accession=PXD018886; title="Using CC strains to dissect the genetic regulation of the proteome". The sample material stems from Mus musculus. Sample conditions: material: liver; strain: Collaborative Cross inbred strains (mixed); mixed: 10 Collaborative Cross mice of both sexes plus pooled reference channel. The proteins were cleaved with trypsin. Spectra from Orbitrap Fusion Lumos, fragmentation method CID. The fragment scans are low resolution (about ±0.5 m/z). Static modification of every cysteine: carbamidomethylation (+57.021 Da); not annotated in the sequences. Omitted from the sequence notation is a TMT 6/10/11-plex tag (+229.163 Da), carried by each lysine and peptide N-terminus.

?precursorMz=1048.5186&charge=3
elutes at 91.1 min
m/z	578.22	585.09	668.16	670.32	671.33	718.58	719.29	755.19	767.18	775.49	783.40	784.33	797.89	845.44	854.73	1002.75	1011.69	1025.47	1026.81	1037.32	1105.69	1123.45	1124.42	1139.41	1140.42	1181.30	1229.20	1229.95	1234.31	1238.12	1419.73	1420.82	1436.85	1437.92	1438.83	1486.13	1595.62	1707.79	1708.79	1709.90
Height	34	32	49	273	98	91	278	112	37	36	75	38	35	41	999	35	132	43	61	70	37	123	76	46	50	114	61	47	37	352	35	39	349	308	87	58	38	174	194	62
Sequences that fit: {"CYDSPPSSPEMNIPSLNNQLPVDAIR": "90%"}
Mods: only the fixed ones | Chemical formula: C132[13C]4H216N35[15N]O45S2 | Theoretical neutral mass: 3142.5266 Da | Precursor error: +2.3 ppm | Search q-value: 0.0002 | Protein match: Protein PALS2 (Pals2, Q9JLB0) | Species: Mus musculus
Assigned peaks: b13++ (854.73); y13+ (1436.85); y13+ M+1 (1437.92); y13++ (719.29); y6+ (670.32); b13+ M+1 (1708.79); b13+ (1707.79); b8+ (1123.45); b19++ (1181.30); b4+ (755.19); y6+ M+1 (671.33); b8+ M+1 (1124.42); y7+ (783.40); b3+ (668.16); y10+ (1139.41); y9+ (1025.47); b13-H2O++ (845.44); y7+ M+1 (784.33); y14++ (775.49)